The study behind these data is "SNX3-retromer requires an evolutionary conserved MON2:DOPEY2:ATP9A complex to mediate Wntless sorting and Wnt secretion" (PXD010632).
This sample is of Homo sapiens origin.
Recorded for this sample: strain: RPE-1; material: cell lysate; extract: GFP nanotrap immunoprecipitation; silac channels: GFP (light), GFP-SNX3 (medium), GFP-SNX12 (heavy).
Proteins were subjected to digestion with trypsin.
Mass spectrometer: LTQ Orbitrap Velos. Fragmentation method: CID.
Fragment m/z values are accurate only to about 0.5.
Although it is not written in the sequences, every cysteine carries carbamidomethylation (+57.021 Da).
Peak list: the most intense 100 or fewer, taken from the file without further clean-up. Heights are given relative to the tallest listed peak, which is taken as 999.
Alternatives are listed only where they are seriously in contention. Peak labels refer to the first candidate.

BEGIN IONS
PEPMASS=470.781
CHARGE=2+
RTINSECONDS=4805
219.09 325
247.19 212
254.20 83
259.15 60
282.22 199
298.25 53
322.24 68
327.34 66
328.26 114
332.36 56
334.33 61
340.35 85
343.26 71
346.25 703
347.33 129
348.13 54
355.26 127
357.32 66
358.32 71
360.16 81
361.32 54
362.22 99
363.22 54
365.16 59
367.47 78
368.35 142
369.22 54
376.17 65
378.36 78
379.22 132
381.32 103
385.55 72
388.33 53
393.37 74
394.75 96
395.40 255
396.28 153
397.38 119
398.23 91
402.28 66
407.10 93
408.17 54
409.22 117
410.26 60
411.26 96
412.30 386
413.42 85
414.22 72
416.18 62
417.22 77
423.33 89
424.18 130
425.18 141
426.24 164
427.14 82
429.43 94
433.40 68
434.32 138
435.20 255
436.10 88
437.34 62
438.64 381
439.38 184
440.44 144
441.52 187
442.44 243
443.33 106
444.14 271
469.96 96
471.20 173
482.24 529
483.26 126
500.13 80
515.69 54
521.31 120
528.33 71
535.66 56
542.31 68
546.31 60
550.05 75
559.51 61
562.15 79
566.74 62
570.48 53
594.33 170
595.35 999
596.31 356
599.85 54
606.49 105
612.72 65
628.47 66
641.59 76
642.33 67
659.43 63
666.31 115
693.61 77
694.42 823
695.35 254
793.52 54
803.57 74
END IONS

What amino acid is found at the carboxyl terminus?
R = arginine.

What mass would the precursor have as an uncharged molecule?
With 1.00728 as the proton mass, (m/z − 1.00728) × 2 = 939.547 Da.

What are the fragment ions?
y2 (282.22), y3 (395.40), y4 (482.24), y5 (595.35), y6 (694.42), y7 (793.52), b2 (247.19), b3 (346.25), b5 (546.31), b6 (659.43), b3-H2O (328.26), b5-H2O (528.33), a2 (219.09), y4 isotope (483.26), y5 isotope (596.31), y6 isotope (695.35)

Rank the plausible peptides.
M[+15.9949]VVLSLPR[+10.0083]
Match probability: 99%

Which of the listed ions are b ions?
b2, b3, b5 and b6.

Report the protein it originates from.
Cytoplasmic dynein 1 heavy chain 1 (DYNC1H1, Q14204), residues 991 to 998.

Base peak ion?
m/z 595.35 = y5; the last 5 residues (LSLPR), charge 1+.

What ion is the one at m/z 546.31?
m/z 546.31 is labelled b5, which refers to the first 5 residues (MVVLS), charge 1+.